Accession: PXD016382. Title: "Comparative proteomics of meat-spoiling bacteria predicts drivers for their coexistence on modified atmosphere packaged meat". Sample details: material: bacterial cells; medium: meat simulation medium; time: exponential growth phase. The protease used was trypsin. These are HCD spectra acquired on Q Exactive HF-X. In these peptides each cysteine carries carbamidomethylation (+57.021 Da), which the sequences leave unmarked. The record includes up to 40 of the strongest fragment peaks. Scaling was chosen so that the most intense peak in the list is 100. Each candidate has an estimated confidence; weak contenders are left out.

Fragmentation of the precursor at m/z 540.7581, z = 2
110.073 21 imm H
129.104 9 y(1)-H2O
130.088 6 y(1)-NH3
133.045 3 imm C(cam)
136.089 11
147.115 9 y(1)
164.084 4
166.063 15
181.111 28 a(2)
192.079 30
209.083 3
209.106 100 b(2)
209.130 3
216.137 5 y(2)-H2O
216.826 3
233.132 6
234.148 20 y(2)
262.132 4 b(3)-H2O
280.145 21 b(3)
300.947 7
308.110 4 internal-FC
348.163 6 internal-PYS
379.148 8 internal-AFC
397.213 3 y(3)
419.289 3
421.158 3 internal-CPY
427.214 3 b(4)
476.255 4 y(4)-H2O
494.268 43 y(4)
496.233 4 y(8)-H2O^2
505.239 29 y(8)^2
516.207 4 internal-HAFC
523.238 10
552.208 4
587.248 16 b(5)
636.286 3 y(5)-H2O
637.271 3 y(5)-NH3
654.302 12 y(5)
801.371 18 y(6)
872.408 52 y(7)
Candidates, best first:
1) AHAFCPYSK: almost certain, 99%
Elemental formula: C49H69N13O13S
Error: +14.6 ppm
Residues the ladder does not order: none